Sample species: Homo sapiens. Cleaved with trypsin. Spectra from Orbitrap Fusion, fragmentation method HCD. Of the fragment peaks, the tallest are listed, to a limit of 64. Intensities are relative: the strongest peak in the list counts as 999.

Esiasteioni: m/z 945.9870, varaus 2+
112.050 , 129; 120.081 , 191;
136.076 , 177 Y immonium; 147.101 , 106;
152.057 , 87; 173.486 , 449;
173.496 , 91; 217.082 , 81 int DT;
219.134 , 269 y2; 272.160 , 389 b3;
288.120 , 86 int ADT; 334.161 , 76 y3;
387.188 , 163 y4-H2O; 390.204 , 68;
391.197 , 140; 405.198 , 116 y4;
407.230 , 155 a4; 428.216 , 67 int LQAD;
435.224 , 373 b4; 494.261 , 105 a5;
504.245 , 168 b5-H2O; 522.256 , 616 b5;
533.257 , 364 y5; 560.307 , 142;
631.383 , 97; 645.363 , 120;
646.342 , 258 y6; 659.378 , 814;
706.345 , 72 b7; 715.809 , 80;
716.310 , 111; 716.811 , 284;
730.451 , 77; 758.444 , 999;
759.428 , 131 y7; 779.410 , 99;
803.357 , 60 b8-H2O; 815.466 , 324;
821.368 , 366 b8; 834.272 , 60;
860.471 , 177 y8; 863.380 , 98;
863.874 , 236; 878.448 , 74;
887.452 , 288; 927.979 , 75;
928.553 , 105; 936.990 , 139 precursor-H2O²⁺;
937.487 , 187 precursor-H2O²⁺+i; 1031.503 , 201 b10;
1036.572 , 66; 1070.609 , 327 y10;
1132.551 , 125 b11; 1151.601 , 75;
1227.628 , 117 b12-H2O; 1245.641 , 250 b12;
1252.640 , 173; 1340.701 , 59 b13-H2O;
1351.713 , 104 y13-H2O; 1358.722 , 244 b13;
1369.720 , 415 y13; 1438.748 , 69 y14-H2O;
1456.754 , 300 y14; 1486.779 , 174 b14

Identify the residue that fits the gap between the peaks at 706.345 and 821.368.
Measured gap 115.023 versus residue mass 115.027: a match to aspartate (D).

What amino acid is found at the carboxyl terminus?
V (valine).

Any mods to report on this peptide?
No modification to report.

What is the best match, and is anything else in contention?
SALYSPSDPLTLLQADTV
Posterior probability: 99%
Lower-ranked matches: -

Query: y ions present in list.
y2, y3, y4, y5, y6, y7, y8, y10, y13 and y14.

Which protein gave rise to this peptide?
Sulfhydryl oxidase 1 (QSOX1, O00391), residues 33 to 50.

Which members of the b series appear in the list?
b3, b4, b5, b7, b8, b10, b11, b12, b13 and b14.

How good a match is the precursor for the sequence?
Theory gives m/z 945.9884; the error is then -1.5 ppm.